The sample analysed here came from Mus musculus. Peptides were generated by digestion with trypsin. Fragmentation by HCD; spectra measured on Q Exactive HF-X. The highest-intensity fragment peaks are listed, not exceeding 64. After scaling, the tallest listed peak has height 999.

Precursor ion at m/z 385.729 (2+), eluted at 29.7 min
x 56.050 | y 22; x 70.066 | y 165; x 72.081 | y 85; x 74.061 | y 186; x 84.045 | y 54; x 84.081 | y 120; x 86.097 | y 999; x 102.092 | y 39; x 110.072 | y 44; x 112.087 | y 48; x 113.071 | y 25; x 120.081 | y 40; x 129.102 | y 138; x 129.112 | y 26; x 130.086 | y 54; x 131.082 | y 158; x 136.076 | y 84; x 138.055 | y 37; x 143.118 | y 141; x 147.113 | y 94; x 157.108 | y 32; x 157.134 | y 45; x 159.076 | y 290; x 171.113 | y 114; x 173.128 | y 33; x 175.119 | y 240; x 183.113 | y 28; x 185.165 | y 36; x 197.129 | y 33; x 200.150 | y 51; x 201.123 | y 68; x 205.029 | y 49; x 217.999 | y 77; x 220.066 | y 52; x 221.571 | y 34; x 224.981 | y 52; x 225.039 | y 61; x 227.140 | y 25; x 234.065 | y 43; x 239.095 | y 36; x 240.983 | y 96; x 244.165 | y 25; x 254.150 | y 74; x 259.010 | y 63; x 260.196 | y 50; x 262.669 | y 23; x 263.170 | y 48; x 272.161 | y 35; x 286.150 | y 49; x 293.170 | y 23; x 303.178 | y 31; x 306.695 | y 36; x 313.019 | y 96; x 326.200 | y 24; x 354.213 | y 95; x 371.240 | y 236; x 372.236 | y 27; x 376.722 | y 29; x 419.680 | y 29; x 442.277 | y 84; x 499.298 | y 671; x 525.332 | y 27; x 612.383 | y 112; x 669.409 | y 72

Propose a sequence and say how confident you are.
* TGLGAPVR (0.99)

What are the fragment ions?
{"70.066": "immonium P", "72.081": "immonium V", "74.061": "a1", "86.097": "immonium L/I", "112.087": "immonium R-NH3", "129.112": "immonium R", "131.082": "a2", "143.118": "int. GL-CO", "157.108": "y1-H2O", "159.076": "b2", "171.113": "int. GL", "175.119": "y1", "197.129": "int. PV", "244.165": "a3", "254.150": "b3-H2O", "272.161": "b3", "306.695": "y6 2+", "354.213": "y3-NH3", "371.240": "y3", "376.722": "precursor-H2O 2+", "442.277": "y4", "499.298": "y5", "612.383": "y6", "669.409": "y7"}

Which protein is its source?
Pumilio homolog 2 (Pum2, Q80U58), residues 452 to 459.

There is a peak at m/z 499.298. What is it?
You are looking at y5 at m/z 499.298, which corresponds to the last 5 residues (GAPVR), charge 1+.

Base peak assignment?
That's immonium L/I at m/z 86.097, in other words the immonium ion of leucine or isoleucine.

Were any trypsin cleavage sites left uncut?
Zero.